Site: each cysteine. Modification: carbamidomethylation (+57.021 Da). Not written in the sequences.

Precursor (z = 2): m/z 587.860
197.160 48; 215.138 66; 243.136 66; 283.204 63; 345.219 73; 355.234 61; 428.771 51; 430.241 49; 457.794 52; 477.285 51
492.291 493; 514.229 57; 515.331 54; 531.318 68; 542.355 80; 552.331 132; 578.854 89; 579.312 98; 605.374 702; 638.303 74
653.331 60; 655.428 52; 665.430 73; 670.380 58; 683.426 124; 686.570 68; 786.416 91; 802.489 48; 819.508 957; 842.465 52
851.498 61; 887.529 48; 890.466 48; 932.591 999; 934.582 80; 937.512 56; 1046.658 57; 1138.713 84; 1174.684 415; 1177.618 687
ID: EIIK[hydroxyisobutyryl]LFGLR [90%]
PTMs: hydroxyisobutyrylation on K4
Calculated monoisotopic mass: 1173.7121 Da
Backbone bonds with an ion: 6 of 8
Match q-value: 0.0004
Species: Mus musculus
Precursor neutral mass: 1173.705 Da
Peak annotations:
932.591  y(7)
819.508  y(6)
605.374  y(5)
492.291  y(4)
552.331  b(4)-H2O
683.426  b(5)
578.854  precursor-H2O++
345.219  y(3)
665.430  b(5)-H2O
243.136  b(2)
215.138  a(2)
802.489  y(6)-NH3
887.529  b(7)

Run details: The sample originates from Mus musculus. Recorded for this sample: material: kidney. Peptides were produced with trypsin as the protease. Analysis was carried out on timsTOF Pro. Charge deconvolution was applied to those fragments whose charge was readable.